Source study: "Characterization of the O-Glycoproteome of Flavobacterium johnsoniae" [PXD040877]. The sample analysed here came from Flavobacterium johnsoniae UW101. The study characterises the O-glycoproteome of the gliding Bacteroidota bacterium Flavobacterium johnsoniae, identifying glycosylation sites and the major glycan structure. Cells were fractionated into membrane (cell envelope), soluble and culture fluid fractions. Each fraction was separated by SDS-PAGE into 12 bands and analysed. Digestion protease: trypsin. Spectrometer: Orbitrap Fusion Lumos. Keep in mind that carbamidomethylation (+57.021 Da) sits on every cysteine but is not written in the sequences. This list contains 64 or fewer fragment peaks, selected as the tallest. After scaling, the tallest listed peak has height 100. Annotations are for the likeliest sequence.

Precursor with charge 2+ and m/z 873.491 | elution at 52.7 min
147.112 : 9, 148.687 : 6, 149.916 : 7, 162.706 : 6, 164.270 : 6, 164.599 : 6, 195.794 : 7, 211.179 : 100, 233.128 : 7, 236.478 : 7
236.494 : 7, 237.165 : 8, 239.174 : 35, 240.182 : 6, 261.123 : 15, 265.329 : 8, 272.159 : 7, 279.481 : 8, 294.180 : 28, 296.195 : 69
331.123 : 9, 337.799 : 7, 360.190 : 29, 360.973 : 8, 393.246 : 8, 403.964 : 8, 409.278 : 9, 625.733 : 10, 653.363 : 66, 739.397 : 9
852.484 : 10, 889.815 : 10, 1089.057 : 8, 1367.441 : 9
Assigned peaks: y1 +K = 147.112, y2 +F = 294.180, y3 +V = 393.246, y5 +PY = 653.363, b2 +[+26.0157]-LV = 239.174, b3 +G = 296.195, b4 +I = 409.278, b7 +TDN = 739.397, b8 +L = 852.484, a2 = 211.179, internal PY-CO = 233.128, internal PY = 261.123, internal GIT = 272.159, internal TDN = 331.123, internal PYV = 360.190
Proposed peptide: [+26.0157]-LVGITDNLQIPYVFK (highly likely)
Modifications: an acetaldehyde adduct on the N-terminus | Calculated mass: 1744.9764 Da | Protein's organism: Flavobacterium johnsoniae | Observed mass: 1744.967 Da | Order taken from the database: L1-V2, T5-N7, Q9-I10, P11-Y12